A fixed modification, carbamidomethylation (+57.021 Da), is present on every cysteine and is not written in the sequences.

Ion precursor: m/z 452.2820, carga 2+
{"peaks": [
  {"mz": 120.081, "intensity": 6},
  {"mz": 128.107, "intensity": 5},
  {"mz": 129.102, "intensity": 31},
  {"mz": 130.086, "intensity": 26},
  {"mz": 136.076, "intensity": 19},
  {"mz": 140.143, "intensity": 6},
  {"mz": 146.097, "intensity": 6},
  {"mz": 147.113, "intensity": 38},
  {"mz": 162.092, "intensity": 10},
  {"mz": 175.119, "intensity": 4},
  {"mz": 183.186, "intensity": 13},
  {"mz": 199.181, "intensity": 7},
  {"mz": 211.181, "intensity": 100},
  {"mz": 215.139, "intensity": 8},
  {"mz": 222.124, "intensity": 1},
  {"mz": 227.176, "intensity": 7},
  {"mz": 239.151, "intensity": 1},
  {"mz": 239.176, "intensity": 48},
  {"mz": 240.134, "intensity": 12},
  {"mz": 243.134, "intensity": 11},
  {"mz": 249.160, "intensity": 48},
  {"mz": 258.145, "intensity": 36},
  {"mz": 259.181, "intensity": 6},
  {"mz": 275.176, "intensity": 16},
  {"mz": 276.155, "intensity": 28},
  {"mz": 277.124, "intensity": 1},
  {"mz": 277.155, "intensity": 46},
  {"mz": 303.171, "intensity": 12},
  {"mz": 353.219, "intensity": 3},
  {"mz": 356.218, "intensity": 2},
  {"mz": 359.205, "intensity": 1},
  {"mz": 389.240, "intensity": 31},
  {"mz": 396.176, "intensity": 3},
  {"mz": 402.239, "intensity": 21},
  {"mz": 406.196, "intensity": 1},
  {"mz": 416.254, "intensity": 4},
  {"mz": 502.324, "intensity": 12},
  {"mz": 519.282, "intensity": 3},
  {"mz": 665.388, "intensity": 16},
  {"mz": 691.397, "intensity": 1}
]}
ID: [+26.0157]-VLYILEK
Reliability: 90%
Modifications: an acetaldehyde adduct on the N-terminus
Precursor error: +1.9 ppm
Share of listed intensity explained: 83%
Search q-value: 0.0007
Organism: Treponema denticola
Measured neutral mass: 902.549 Da
Order not shown by the fragments: V1-L2
Fragment matches: 129.10 = y_1-H2O, 130.09 = y_1-NH3, 136.08 = imm(Y), 147.11 = y_1, 199.18 = int IL-CO, 211.18 = a_2, 215.14 = int LE-CO, 227.18 = int IL, 239.18 = b_2, 243.13 = int LE, 249.16 = int LY-CO, 258.15 = y_2-H2O, 276.16 = y_2, 277.16 = int LY, 356.22 = int ILE, 389.24 = y_3, 402.24 = b_3, 502.32 = y_4, 519.28 = int YILE, 665.39 = y_5

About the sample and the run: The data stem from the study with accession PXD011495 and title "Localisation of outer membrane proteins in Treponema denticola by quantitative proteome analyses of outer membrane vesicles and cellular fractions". Sample source (organism): Treponema denticola ATCC 35405. Experimental condition: strain: ATCC 35405. Enzymatic digestion was performed using trypsin. Fragment spectra were generated by HCD and measured on Q Exactive.